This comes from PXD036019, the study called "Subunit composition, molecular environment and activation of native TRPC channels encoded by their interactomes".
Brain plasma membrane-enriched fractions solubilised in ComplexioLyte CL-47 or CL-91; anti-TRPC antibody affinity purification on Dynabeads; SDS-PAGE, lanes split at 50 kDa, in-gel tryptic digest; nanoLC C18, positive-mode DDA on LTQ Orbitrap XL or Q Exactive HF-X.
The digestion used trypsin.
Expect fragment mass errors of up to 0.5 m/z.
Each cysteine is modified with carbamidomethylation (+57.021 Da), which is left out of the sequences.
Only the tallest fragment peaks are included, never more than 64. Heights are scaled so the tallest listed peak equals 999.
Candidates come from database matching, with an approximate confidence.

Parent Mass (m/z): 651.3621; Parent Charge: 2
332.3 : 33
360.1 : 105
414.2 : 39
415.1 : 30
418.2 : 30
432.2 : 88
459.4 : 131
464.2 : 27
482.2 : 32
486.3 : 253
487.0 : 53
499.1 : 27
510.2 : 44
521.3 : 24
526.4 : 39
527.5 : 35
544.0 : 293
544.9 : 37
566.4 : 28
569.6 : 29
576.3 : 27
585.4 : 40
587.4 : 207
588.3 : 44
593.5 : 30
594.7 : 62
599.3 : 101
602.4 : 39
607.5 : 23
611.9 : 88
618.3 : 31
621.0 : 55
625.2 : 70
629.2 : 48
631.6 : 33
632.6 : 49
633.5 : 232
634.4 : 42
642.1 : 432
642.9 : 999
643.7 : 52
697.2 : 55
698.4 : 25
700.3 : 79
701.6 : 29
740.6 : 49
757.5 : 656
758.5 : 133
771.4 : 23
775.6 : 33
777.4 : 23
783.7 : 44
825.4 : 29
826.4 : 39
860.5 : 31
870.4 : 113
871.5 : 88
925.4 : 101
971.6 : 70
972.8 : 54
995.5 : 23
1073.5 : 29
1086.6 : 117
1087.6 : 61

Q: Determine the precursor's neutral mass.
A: The m/z less the proton mass (1.00728), all multiplied by 2, is 1300.710 Da.

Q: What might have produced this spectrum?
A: NTDTLGLQVGKR 99%

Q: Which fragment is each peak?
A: y7+ 757.5; precursor-H2O++ 642.1; y10++ 544.0; y9++ 486.3; y5+ 587.4; y7+ isotope 758.5; y4+ 459.4; y10+ 1086.6; y8+ 870.4; y3+ 360.1; b9-NH3+ 925.4; b4+ 432.2; y6+ 700.3; y10+ isotope 1087.6; b7-H2O+ 697.2; y5+ isotope 588.3; b4-H2O+ 414.2; b6+ 602.4; b8-NH3+ 826.4; b8-H2O+ 825.4

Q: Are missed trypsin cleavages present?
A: The enzyme failed to cut after K11, giving a count of 1.